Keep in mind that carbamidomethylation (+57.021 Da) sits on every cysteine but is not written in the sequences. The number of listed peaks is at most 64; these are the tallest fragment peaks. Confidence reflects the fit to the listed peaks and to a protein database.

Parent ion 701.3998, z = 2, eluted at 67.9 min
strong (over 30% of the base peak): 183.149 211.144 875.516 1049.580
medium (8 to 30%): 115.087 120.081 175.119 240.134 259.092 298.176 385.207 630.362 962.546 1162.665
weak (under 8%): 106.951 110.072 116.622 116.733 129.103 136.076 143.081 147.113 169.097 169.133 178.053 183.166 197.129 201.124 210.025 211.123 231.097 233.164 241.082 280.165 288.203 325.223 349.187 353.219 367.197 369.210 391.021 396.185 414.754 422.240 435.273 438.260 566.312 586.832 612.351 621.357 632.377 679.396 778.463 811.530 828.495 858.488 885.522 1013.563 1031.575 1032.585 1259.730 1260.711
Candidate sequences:
1) AAPISSPVLMFLR (very high)
Modifications: none
Molecular formula: C65H108N16O16S
Precursor mass error: +0.0 ppm
Share of listed intensity explained: 83%
Bonds covered: 11 of 12
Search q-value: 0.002
Termini: one end was not made by the enzyme
Residues whose order the peaks leave open: none
Fragment annotation: {"y1": 175.119, "y2": 288.203, "y3": 435.273, "y4": 566.312, "y5": 679.396, "y6": 778.463, "y7": 875.516, "y7^2": 438.260, "y8": 962.546, "y9": 1049.580, "y10": 1162.665, "y11^2": 630.362, "b2": 143.081, "b3": 240.134, "b4": 353.219, "y7-17": 858.488, "y9-18": 1031.575, "y11-18^2": 621.357, "b5-18": 422.240, "a2": 115.087, "a4": 325.223, "internal AP": 169.097, "internal PV-28": 169.133, "internal PI-28": 183.149, "internal PV": 197.129, "internal IS": 201.124, "internal PI": 211.144, "internal PIS-18": 280.165, "internal PIS": 298.176, "internal APIS": 369.210, "internal PISS": 385.207, "imm. F": 120.081}

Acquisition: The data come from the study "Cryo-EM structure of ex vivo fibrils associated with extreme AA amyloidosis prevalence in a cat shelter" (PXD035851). The sample material stems from Felis catus. Sample details: strain: domestic short hair; material: kidney; health: AA amyloidosis with renal failure; setting: animal shelter. The protease here was trypsin. Acquisition details: instrument Q Exactive, fragmentation HCD.